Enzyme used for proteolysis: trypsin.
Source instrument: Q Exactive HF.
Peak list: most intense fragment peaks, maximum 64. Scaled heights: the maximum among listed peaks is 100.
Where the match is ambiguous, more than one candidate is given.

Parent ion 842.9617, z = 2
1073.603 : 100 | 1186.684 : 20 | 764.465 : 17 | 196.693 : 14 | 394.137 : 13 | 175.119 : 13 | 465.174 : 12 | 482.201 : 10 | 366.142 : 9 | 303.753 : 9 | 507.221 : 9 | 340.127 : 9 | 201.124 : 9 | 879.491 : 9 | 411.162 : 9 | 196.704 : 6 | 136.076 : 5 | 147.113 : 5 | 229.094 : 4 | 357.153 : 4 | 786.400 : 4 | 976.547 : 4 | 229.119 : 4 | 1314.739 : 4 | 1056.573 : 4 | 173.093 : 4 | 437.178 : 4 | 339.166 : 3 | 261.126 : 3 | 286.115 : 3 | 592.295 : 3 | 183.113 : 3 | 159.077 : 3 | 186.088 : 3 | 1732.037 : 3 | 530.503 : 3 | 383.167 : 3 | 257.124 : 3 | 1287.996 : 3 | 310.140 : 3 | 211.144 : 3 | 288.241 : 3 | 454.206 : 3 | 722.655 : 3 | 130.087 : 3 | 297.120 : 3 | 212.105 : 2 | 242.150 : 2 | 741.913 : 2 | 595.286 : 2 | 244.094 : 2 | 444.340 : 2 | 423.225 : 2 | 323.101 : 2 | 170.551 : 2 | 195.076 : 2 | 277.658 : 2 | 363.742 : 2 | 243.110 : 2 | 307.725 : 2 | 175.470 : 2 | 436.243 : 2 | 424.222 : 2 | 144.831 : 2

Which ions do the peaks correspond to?
1073.603: y9+; 1186.684: y10+; 764.465: y6+; 175.119: y1+; 482.201: b6-NH3+; 201.124: internal LS; 879.491: y7+; 411.162: b5-NH3+; 136.076: imm Y; 229.094: internal NN; 357.153: internal ANNG; 976.547: y8+; 229.119: internal DL; 1314.739: y12+; 1056.573: y9-NH3+; 286.115: internal NNG; 183.113: internal LS-H2O; 186.088: internal AN; 257.124: b3+; 310.140: internal PPD; 211.144: internal LP; 242.150: internal GAL; 595.286: b7-NH3+; 423.225: internal LPPD; 243.110: internal NGA

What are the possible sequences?
1. AANNGALPPDLSYIIR: 90%